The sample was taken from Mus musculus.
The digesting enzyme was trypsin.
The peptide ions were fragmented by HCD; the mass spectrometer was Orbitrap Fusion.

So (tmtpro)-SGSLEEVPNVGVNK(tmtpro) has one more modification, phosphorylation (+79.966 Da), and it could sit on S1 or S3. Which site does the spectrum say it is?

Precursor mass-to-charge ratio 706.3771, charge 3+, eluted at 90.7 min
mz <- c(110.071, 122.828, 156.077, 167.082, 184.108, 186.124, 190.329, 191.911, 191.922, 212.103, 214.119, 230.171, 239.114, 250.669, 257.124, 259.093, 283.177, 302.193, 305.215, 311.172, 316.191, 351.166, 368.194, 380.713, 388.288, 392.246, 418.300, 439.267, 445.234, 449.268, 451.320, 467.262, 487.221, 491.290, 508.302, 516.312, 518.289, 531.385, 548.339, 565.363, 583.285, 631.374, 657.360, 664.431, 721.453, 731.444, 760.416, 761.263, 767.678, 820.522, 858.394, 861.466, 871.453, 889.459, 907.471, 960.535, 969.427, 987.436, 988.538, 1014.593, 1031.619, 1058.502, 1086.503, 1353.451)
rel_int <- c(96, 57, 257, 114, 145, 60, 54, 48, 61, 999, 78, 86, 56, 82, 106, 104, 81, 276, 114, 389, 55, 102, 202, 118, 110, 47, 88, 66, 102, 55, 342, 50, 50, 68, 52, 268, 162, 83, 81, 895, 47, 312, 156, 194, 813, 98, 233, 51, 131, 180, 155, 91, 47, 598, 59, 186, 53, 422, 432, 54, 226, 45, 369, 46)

The ion evidence from b1 at 392.246 and b2 at 449.268 matches a modified S3 and not a modification on S1. Site: S3. Peptide: (tmtpro)-SGS(ph)LEEVPNVGVNK(tmtpro).

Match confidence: near certain, 99%
Interpreted peaks:
y1: 451.320
y2: 565.363
y3: 664.431
y4: 721.453
y5: 820.522
y7: 1031.619
y7 2+: 516.312
b1: 392.246
b2: 449.268
b5: 858.394
b6: 987.436
b7: 1086.503
y2-NH3: 548.339
y7-NH3: 1014.593
b3-H3PO4: 518.289
b4-H3PO4: 631.374
b5-H3PO4: 760.416
b6-H3PO4: 889.459
b6-H2O: 969.427
a7: 1058.502
int PN-CO: 184.108
int NV-CO: 186.124
int PN: 212.103
int NV: 214.119
int EE: 259.093
int VPN: 311.172
int PNVG: 368.194
int PNVGV: 467.262
cleaved tag: 305.215